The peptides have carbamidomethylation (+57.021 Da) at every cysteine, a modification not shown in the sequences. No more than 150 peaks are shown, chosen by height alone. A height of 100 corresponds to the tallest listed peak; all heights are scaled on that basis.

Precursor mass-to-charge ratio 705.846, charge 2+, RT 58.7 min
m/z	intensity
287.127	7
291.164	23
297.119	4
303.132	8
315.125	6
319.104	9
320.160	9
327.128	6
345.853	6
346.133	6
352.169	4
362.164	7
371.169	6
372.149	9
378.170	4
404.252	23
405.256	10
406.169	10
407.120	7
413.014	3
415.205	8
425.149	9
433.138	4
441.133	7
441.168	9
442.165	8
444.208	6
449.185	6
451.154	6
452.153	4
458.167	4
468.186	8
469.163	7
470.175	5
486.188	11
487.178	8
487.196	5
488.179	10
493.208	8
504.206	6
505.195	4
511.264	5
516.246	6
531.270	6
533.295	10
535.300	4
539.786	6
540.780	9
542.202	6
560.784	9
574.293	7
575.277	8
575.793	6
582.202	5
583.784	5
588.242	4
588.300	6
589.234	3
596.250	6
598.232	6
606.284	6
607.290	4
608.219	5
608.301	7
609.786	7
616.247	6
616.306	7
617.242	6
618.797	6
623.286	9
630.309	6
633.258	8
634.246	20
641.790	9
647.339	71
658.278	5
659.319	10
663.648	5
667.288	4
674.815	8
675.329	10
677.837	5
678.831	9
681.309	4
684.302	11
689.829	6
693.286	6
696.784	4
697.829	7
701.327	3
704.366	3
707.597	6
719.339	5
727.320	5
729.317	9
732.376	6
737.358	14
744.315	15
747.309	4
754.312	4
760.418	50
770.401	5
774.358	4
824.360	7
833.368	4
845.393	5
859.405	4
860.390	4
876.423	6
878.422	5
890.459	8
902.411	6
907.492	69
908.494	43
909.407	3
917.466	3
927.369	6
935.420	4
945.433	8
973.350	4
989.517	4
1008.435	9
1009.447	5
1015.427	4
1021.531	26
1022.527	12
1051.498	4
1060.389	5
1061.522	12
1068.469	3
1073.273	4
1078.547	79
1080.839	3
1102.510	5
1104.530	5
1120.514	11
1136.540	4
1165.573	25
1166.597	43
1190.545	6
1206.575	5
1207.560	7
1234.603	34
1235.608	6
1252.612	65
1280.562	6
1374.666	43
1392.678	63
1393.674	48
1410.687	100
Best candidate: GTSSGNFLNELSGK - very high
Formula: C59H95N17O23; Theoretical neutral mass: 1409.6787 Da; Cleavages seen: 11 of 13; Protein match: TonB-linked outer membrane protein, SusC/RagA family (SAMN05444388_103393, A0A1M5LAZ5); Protein's organism: Flavobacterium johnsoniae; Neutral mass: 1409.677 Da
Marked peaks: 291.164 is y3, 315.125 is b4-H2O, 346.133 is int. SSGN, 372.149 is b5-H2O, 404.252 is y4, 405.256 is y4 isotope, 406.169 is int. SGNF, 444.208 is int. NELS, 486.188 is b6-H2O, 487.178 is b6-NH3, 487.196 is b6-H2O isotope, 504.206 is b6, 511.264 is y9++, 531.270 is y10-NH3++, 533.295 is y5, 539.786 is y10++, 574.293 is y11-H2O++, 630.309 is y6-NH3, 633.258 is b7-H2O, 634.246 is b7-NH3, 647.339 is y6, 760.418 is y7, 860.390 is b9-H2O, 890.459 is y8-NH3, 907.492 is y8, 908.494 is y8 isotope, 1021.531 is y9, 1022.527 is y9 isotope, 1061.522 is y10-NH3, 1078.547 is y10, 1102.510 is b11-H2O, 1120.514 is b11, 1165.573 is y11, 1190.545 is b12-NH3, 1207.560 is b12, 1234.603 is y12-H2O, 1235.608 is y12-H2O isotope, 1252.612 is y12, 1410.687 is precursor

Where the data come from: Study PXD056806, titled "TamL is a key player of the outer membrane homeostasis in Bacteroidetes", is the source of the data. The sample derives from Flavobacterium johnsoniae. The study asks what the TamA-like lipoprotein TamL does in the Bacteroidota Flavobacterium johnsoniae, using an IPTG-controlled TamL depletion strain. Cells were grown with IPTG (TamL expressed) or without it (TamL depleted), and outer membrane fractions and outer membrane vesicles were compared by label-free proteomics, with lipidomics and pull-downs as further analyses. Recorded for this sample: medium: CYE medium. The sample was digested using trypsin. The instrument used was timsTOF Pro.